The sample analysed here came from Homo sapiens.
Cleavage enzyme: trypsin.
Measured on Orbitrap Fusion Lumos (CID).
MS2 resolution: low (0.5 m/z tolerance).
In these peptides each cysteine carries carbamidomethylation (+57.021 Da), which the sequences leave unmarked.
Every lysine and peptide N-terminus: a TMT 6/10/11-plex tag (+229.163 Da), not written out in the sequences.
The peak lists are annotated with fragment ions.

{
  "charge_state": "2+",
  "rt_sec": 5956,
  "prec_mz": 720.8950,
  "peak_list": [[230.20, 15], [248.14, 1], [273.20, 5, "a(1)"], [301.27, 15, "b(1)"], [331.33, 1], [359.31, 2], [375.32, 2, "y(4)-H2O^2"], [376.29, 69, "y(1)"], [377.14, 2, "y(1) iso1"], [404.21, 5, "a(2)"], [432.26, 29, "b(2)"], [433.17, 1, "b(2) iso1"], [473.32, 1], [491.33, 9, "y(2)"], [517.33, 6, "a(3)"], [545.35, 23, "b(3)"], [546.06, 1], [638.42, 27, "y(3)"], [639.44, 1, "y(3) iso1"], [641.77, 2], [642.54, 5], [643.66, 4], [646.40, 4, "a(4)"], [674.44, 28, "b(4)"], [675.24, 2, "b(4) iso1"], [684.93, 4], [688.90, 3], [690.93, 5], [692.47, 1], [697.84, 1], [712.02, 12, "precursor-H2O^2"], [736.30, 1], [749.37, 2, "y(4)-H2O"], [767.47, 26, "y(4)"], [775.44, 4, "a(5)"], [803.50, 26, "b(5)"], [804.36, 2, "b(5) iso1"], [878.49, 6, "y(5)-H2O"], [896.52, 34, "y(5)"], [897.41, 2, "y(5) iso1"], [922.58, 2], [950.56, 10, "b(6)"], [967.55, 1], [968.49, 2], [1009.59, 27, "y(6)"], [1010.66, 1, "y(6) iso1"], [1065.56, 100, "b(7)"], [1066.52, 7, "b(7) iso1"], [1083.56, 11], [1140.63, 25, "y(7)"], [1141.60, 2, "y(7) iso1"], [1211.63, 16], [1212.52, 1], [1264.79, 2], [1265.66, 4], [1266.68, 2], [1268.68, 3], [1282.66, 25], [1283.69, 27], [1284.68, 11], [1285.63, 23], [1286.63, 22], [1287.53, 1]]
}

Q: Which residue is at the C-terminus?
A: K, lysine.

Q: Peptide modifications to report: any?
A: No, there is none to report.

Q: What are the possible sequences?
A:
1. AMIEEFDK (0.99)

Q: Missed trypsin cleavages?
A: Count: 0.

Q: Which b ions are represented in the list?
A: b1, b2, b3, b4, b5, b6 and b7.

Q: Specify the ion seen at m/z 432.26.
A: m/z 432.26 represents b(2), namely the first 2 residues (AM), charge 1+.